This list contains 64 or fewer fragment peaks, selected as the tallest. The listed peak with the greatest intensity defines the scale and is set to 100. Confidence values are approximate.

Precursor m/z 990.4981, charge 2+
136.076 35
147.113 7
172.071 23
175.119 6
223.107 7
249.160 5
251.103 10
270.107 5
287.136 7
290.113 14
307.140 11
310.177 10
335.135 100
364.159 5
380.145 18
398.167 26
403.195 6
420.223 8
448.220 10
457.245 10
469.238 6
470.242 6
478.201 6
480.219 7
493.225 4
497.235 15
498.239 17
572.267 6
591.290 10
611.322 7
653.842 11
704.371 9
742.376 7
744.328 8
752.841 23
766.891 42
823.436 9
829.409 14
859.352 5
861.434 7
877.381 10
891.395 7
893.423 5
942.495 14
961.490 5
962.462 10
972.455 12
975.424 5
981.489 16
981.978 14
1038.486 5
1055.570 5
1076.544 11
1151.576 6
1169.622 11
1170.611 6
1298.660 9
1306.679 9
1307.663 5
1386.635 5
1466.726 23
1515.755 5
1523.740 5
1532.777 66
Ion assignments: 147.11: y1 +K | 310.18: y2 +Y | 457.25: y3 +F | 572.27: y4 +D | 742.38: y6 +GL | 829.41: y7 +S | 942.50: y8 +I | 1055.57: y9 +I | 1169.62: y10 +N | 1306.68: y11 +H | 653.84: y11(2+) | 1532.78: y13 +PE | 766.89: y13(2+) | 823.44: y14(2+) +I | 172.07: b2 +GN | 335.14: b3 +Y | 448.22: b4 +I | 1038.49: b9 | 1151.58: b10 +I | 1523.74: b14 | 1515.76: y13-17 | 307.14: a3 | 420.22: a4 | 981.49: precursor-18(2+) | 981.98: precursor-17(2+) | 364.16: int PEH | 478.20: int PEHN | 591.29: int PEHNI | 704.37: int PEHNII | 136.08: immonium Y
Possible identities:
* GNYIPEHNIISGLDFYK (confidence 0.99)
Mods: none
Molecular formula: C92H134N22O27
Monoisotopic mass: 1978.9789 Da
Precursor error: +1.4 ppm
Explained intensity: 60%
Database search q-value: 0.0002
Source protein: Uncharacterized protein (PSYICH_LOCUS5185, A0A9P0CKU1)
Location: 47-63
Measured neutral mass: 1978.982 Da
Order not shown by the fragments: G1-N2, P5-E6, G12-L13

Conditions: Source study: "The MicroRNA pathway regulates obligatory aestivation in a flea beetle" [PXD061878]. Sample organism: Psylliodes chrysocephalus. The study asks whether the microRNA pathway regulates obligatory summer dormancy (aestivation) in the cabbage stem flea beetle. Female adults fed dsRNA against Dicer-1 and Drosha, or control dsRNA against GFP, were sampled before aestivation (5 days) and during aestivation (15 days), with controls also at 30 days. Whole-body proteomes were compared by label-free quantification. Experimental condition: material: whole body, adult females (pool of 4). The enzyme used for digestion was trypsin. Spectra were acquired by HCD fragmentation; the instrument was Q Exactive.